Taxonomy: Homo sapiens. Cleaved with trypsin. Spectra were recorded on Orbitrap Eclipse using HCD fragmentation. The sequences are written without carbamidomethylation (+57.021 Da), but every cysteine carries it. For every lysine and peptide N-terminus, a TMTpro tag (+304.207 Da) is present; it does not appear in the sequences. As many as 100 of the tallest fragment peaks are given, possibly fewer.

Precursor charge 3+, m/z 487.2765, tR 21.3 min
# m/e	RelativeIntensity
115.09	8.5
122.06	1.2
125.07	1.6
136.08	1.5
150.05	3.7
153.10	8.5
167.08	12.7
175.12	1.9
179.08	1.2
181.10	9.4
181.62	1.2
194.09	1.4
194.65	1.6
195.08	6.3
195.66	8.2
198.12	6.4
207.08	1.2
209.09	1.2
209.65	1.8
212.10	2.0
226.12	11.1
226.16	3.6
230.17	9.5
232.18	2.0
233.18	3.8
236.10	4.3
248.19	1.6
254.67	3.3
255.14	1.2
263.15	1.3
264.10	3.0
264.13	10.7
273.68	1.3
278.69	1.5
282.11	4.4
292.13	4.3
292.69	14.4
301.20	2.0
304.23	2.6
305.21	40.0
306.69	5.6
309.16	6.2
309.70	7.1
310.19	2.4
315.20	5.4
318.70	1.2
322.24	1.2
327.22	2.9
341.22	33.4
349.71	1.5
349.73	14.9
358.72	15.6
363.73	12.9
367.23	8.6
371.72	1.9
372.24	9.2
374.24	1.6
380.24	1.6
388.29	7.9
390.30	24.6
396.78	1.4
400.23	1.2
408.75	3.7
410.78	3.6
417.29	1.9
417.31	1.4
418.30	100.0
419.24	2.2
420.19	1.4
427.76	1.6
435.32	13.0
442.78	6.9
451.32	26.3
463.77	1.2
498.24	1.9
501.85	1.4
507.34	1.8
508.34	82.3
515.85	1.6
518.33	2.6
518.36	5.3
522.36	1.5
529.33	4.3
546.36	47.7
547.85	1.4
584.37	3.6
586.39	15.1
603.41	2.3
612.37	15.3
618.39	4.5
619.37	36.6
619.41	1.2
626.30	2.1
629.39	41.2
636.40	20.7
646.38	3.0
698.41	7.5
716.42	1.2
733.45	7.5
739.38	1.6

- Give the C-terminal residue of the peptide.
  Residue: lysine (K).

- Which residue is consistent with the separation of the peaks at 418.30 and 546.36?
  The interval measures 128.06 and matches glutamine (Q), residue mass 128.06.

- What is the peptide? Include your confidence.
  LQT[Phospho]PQGK (0.99)

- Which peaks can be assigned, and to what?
  198.12 -> int. PQ-CO, 226.12 -> int. PQ, 226.16 -> y1²⁺, 254.67 -> y2²⁺, 305.21 -> cleaved tag, 310.19 -> y3-NH3²⁺, 318.70 -> y3²⁺, 358.72 -> y4-NH3²⁺, 367.23 -> y4²⁺, 390.30 -> a1, 408.75 -> y5-H3PO4²⁺, 418.30 -> b1, 451.32 -> y1, 508.34 -> y2, 518.36 -> a2, 529.33 -> b2-NH3, 546.36 -> b2, 618.39 -> y3-H2O, 619.37 -> y3-NH3, 629.39 -> b3-H3PO4, 636.40 -> y3, 716.42 -> y4-NH3, 733.45 -> y4